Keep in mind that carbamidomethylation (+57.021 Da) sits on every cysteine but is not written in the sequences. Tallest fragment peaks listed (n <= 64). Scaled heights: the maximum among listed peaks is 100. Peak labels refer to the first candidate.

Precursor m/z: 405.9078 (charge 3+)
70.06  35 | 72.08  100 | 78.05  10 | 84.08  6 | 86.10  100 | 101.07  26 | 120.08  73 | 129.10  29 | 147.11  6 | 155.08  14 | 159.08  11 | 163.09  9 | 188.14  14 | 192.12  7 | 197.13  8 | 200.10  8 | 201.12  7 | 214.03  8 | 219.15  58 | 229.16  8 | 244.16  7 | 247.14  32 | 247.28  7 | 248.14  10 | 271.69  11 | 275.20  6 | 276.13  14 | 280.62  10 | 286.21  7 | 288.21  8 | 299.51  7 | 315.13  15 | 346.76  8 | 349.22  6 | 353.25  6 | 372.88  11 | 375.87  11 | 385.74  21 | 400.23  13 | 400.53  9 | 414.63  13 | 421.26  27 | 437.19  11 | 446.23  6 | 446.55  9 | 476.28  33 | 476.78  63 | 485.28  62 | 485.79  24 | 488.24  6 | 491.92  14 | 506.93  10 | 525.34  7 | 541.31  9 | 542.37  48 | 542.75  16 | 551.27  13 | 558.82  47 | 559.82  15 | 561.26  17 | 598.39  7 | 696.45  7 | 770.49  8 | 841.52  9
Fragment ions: 147.11 = y_1+ | 275.20 = y_2+ | 542.37 = y_5+ | 271.69 = y_5++ | 770.49 = y_7+ | 385.74 = y_7++ | 841.52 = y_8+ | 421.26 = y_8++ | 485.28 = y_9++ | 558.82 = y_10++ | 372.88 = y_10+++ | 247.14 = b_2+ | 446.23 = b_4+ | 561.26 = b_5+ | 525.34 = y_5-NH3+ | 476.28 = y_9-H2O++ | 476.78 = y_9-NH3++ | 219.15 = a_2+ | 400.23 = parent-NH3+++ | 155.08 = PG internal | 200.10 = QA internal | 276.13 = FQ internal | 315.13 = QAD internal | 70.06 = P immonium | 72.08 = V immonium | 86.10 = L/I immonium | 101.07 = Q immonium | 120.08 = F immonium
Top hit: VFQADLPGLKK, confident, 99%
Elemental formula: C57H94N14O15
Precursor error: -0.6 ppm
Bond coverage: 8 of 10
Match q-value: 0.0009
Neutral mass: 1214.702 Da
Peptide ends: one end was not made by the enzyme
Order not shown by the fragments: P7-L9

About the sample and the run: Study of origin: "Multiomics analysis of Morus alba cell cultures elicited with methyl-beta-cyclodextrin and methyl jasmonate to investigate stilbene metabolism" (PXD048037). The analysed material came from Morus alba. Sample conditions: material: suspension culture cells; extract: total protein, phenol extraction, tryptic digest. The proteins were cleaved with trypsin. Acquisition details: instrument 6550 iFunnel Q-TOF LC/MS, fragmentation CID.